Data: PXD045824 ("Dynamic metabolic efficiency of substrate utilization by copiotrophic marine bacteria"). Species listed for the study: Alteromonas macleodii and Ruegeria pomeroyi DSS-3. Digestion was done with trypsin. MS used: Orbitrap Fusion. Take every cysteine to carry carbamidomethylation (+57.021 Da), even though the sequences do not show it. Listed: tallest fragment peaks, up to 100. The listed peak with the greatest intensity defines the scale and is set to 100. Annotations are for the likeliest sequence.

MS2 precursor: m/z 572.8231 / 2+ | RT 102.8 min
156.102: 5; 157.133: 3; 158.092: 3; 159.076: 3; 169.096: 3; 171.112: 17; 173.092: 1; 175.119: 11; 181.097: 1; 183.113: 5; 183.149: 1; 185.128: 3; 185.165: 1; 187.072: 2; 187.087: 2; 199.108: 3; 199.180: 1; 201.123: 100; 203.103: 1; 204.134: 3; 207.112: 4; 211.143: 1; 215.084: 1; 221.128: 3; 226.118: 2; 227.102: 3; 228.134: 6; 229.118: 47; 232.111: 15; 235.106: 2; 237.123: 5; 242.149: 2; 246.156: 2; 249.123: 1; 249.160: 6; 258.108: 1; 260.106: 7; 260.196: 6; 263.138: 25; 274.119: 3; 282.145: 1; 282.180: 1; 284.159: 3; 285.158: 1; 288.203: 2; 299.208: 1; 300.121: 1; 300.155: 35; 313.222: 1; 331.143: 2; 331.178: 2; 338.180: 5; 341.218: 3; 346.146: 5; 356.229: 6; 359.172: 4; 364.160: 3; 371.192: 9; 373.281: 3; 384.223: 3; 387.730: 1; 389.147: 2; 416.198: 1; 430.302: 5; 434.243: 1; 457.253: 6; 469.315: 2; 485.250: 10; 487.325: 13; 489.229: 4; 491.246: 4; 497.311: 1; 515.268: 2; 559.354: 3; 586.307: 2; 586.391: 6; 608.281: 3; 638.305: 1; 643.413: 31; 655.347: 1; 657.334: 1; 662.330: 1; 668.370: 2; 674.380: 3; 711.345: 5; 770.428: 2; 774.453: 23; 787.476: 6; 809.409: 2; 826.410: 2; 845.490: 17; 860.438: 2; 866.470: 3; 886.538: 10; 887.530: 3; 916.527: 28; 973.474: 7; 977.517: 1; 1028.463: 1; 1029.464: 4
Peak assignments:
y2 260.20
y3 373.28
y4 430.30
y5 487.33
y6 586.39
y7 643.41
y8 774.45
y8++ 387.73
y9 845.49
y10 916.53
b2 229.12
b3 300.16
b4 371.19
b3-H2O 282.15
a2 201.12
internal IA-CO 157.13
internal GL 171.11
internal IA 185.13
internal GGL 228.13
internal AMG 260.11
internal AAM 274.12
internal AAMG 331.14
internal GGLL 341.22
internal AMGV 359.17
Match: DIAAMGVGGLLK
Certainty: 99%
Other contenders: n/a
Mods: none | Theoretical neutral mass: 1143.6322 Da | Error: -0.5 ppm | Intensity explained: 59% | Cleavages seen: 9 of 11 | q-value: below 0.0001 | Measured neutral mass: 1143.632 Da